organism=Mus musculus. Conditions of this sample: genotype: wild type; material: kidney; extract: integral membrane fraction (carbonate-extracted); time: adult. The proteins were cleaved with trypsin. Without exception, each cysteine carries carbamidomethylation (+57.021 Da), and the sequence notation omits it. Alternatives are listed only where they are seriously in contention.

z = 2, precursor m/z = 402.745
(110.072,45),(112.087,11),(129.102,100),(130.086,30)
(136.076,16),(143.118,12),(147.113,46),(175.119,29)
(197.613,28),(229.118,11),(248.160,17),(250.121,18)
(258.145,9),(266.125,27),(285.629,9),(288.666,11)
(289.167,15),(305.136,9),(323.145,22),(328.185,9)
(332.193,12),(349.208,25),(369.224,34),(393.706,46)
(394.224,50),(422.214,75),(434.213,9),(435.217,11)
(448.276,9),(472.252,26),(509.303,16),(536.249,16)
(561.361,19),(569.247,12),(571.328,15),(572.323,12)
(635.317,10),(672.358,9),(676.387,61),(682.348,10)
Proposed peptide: KDLVTTK 99%
Intensity explained: 33%; Cleavages seen: 6 of 6; Protein match: Low-density lipoprotein receptor-related protein 2 (Lrp2, A2ARV4); Protein's organism: Mus musculus; Residues whose order the peaks leave open: none
Peak annotations: 129.102 y1-18 | 130.086 y1-17 | 147.113 y1 | 248.160 y2 | 328.185 internal DLV | 349.208 y3 | 448.276 y4 | 561.361 y5 | 676.387 y6